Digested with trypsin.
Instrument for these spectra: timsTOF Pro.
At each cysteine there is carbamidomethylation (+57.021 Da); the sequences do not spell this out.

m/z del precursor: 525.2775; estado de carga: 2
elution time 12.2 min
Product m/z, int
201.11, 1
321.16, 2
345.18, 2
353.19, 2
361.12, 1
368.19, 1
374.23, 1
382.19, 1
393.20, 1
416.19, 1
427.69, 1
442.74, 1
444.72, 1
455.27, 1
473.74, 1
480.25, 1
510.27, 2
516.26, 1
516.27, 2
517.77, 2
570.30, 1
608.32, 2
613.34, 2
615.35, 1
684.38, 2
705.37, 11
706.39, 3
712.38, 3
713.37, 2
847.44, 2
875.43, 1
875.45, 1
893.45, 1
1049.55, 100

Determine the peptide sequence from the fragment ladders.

The 2+ precursor ion, m/z 525.2775, has neutral mass 1048.540 Da.

From the C-terminus, the y series, with water plus one proton (19.018) as its origin:
y ion 480.25: +461.23 = an unresolved gap
y ion 608.32: +128.07 = Q
y ion 705.37: +97.05 = P
What remains between the final y ion and the whole peptide (MH+)? 344.18 = an unresolved gap

Series: b; read from: N-terminus; start: a proton (1.007):
b ion 345.18: +344.17 = an unresolved gap
b ion 570.30: +225.12 = a gap (could be P + Q, in either order)
b ion 712.38: +142.08 = tentatively A + A
b ion 875.43: +163.05 = Y
Delta mass, final b ion to full peptide (MH+ minus water): 156.11 = R

Partial sequence: [gap 344.17]PQ[gap 142.08]YR.

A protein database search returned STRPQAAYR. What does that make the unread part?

344.17 = STR (calculated 344.181)
142.08 = AA (calculated 142.074)
Whole peptide: calculated 1048.541 Da, measured 1048.540.

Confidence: near certain, 99%
What each peak is:
precursor 1049.55
y6 705.37
b7 712.38
b3 345.18
precursor-H2O²⁺ 516.27
y5 608.32
a7 684.38
a8 847.44
y2-NH3 321.16
y6²⁺ 353.19
b5 570.30
b8 875.43
y4 480.25